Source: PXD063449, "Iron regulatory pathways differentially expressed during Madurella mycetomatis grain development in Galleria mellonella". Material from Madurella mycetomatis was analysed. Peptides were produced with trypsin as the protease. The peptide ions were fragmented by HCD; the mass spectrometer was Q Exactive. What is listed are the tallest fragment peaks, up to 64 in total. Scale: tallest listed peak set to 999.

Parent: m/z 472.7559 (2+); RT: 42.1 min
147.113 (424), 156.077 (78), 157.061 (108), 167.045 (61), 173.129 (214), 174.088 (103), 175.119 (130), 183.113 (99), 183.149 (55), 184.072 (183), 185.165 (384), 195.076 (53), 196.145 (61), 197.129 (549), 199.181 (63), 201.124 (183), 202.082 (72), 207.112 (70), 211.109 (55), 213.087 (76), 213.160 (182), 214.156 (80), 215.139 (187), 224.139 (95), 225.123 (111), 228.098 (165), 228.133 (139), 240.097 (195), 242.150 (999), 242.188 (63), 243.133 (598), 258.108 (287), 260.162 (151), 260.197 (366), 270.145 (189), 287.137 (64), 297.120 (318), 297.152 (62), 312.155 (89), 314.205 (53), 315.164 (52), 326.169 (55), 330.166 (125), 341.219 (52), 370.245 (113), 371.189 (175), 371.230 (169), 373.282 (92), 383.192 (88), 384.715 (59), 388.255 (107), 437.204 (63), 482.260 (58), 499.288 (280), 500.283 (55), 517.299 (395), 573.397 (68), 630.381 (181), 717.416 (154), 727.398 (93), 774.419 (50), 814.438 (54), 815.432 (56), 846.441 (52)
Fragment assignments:
y1 +K: 147.113
y2 +L: 260.197
y3 +Q: 388.255
y4 +E: 517.299
y5 +L: 630.381
y6 +S: 717.416
b2 +[Acetyl]-AN: 228.098
y2-H2O: 242.188
y3-H2O: 370.245
y3-NH3: 371.230
y4-H2O: 499.288
y7-NH3: 814.438
b3-H2O: 297.120
a3: 287.137
int SLE-H2O: 312.155
int NSL: 315.164
int SLE: 330.166
Leading candidate: [Acetyl]-ANSLEQLK
Match probability: 0.99
Alternative assignments: none found
Mods: acetylation on the N-terminus | Formula: C40H69N11O15 | Monoisotopic mass: 943.4975 Da | Error: -0.2 ppm | Intensity explained: 31% | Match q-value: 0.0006 | Observed mass: 943.497 Da | Stretches of unproven order: A1-N2